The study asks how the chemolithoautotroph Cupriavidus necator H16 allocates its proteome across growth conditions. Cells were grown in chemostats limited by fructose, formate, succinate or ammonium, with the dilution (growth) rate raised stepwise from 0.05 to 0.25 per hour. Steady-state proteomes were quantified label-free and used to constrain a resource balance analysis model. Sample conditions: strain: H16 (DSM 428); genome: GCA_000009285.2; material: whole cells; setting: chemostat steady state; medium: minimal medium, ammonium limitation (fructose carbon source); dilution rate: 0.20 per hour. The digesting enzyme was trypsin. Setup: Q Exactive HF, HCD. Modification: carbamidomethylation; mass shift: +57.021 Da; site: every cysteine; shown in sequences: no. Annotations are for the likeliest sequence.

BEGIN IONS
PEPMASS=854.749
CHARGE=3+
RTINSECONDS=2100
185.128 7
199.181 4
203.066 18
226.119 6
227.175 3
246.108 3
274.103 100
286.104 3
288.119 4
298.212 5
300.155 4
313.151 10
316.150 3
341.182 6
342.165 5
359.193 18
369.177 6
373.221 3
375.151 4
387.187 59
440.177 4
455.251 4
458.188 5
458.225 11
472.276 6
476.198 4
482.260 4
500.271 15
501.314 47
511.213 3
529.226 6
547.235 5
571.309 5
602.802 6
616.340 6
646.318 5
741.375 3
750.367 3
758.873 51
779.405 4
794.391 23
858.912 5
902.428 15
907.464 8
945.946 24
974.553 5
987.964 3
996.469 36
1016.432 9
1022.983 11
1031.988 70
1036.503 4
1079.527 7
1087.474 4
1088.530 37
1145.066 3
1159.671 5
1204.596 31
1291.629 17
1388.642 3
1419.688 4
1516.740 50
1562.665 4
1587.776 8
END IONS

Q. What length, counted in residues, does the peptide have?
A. Residue count: 24.

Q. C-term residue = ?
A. K (lysine).

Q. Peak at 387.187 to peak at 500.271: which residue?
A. The gap amounts to 113.084; the matching residue is leucine or isoleucine (L/I) at residue mass 113.084.

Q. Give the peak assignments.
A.
185.128: internal AL
199.181: internal LI-CO
203.066: b2
226.119: internal PQ
227.175: internal LI
246.108: a3
274.103: b3
288.119: internal SEA
298.212: internal ALI
300.155: internal DAL
313.151: internal PQS
359.193: a4
369.177: b4-H2O
375.151: internal SSEA
387.187: b4
472.276: a5
482.260: b5-H2O
500.271: b5
501.314: y4
571.309: b6
602.802: y10++
616.340: y5
646.318: y11++
741.375: b8-H2O
750.367: y13-NH3++
758.873: y13++
779.405: y6
794.391: y14++
858.912: y15++
902.428: y16++
907.464: y7
945.946: y17++
987.964: y18-NH3++
996.469: y18++
1022.983: y19-H2O++
1031.988: y19++
1036.503: y8
1079.527: y20-H2O++
1088.530: y20++
1145.066: y21++
1204.596: y10
1291.629: y11
1419.688: y12
1516.740: y13
1587.776: y14

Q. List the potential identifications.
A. SDALIATSSEAPQSPAEQYDPTRK (very high, 99%)

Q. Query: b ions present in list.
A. b2, b3, b4, b5 and b6.